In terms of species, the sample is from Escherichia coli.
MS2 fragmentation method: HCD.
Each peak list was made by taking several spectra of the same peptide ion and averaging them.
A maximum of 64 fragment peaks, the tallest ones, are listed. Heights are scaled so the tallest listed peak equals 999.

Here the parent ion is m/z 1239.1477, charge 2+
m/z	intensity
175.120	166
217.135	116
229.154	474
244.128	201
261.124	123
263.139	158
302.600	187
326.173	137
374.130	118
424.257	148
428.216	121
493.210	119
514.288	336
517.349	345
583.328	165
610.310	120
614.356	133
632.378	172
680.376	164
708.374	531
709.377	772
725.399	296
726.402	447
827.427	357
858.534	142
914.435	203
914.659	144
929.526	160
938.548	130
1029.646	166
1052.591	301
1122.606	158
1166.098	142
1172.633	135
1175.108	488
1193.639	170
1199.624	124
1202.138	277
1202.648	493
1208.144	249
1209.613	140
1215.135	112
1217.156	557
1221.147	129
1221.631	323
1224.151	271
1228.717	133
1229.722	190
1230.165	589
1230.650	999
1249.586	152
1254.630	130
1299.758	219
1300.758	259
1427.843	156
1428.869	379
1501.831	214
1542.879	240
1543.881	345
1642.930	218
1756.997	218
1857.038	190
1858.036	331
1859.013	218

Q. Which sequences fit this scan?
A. {"GSNDFVTN(deam)VDKAAEAVIIDTIRK": "99%"}

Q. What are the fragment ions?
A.
m/z 1230.65: precursor-NH3++
m/z 1230.17: precursor-H2O++
m/z 1202.65: y22-NH3++ isotope
m/z 1543.88: y14 isotope
m/z 517.35: y4
m/z 1858.04: y17
m/z 1052.59: y19++
m/z 1202.14: y22-NH3++
m/z 1300.76: y12 isotope
m/z 1542.88: y14
m/z 1299.76: y12
m/z 1859.01: y17 isotope
m/z 1757.00: y16
m/z 914.44: b18-H2O++
m/z 1229.72: y11 isotope
m/z 632.38: y5
m/z 929.53: y17++
m/z 1427.84: y13
m/z 1249.59: b12
m/z 858.53: y7
m/z 1166.10: b22++
m/z 1228.72: y11
m/z 614.36: y5-H2O
m/z 374.13: b4

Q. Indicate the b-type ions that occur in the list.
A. b4, b12 and b22.

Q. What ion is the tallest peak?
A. The ion at m/z 1230.650 is precursor-NH3++, corresponding to the whole peptide after loss of ammonia.

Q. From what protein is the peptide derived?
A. Nus factor SuhB (suhB, P0ADG4), residues 35 to 57.

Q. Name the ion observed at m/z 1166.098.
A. The peak at m/z 1166.098 is b22++: the first 22 residues (GSNDFVTNVDKAAEAVIIDTIR), charge 2+.